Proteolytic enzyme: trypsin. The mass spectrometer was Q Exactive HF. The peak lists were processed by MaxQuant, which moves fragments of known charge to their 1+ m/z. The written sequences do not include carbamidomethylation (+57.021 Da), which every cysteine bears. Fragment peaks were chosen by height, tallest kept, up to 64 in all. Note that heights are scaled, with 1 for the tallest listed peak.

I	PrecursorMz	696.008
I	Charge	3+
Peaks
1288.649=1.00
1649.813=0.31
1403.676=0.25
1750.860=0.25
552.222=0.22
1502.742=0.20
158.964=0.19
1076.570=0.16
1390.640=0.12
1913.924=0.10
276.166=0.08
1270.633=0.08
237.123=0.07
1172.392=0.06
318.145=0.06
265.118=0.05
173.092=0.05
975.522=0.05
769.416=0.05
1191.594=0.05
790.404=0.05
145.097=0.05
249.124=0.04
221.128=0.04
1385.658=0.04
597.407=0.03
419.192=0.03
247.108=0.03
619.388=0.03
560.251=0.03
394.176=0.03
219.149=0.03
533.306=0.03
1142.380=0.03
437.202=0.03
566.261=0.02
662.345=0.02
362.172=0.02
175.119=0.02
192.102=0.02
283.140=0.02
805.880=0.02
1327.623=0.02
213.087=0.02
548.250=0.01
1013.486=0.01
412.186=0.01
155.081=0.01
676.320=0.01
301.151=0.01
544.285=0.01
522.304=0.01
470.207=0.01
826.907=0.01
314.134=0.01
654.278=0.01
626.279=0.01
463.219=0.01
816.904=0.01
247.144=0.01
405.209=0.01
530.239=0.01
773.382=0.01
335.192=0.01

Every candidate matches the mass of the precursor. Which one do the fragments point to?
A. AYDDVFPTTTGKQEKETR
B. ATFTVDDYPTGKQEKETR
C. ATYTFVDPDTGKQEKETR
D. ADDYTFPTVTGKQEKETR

Answer: C, ATYTFVDPDTGKQEKETR. Totals of matched b and y ions: 8 for A, 10 for B, 17 for C and 8 for D.

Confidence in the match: 0.99
Assigned peaks:
- 1288.649: y11+
- 1649.813: y14+
- 1403.676: y12+
- 1750.860: y15+
- 1502.742: y13+
- 1076.570: y9+
- 1913.924: y16+
- 276.166: y2+
- 1270.633: y11-H2O+
- 237.123: TY-CO internal
- 318.145: b3-H2O+
- 265.118: TY internal
- 173.092: b2+
- 975.522: y8+
- 1191.594: y10+
- 790.404: y6+
- 145.097: a2+
- 249.124: TF internal
- 221.128: TF-CO internal
- 1385.658: y12-H2O+
- 419.192: b4-H2O+
- 247.108: TY-H2O internal
- 394.176: YTF-H2O internal
- 219.149: FV-CO internal
- 533.306: y4+
- 437.202: b4+
- 566.261: b5-H2O+
- 662.345: y5+
- 362.172: FVD internal
- 175.119: y1+
- 213.087: DP internal
- 412.186: YTF internal
- 155.081: b2-H2O+
- 314.134: PDT internal
- 463.219: TFVD internal
- 816.904: y14-NH3++
- 247.144: FV internal
- 405.209: y3+
- 773.382: y6-NH3+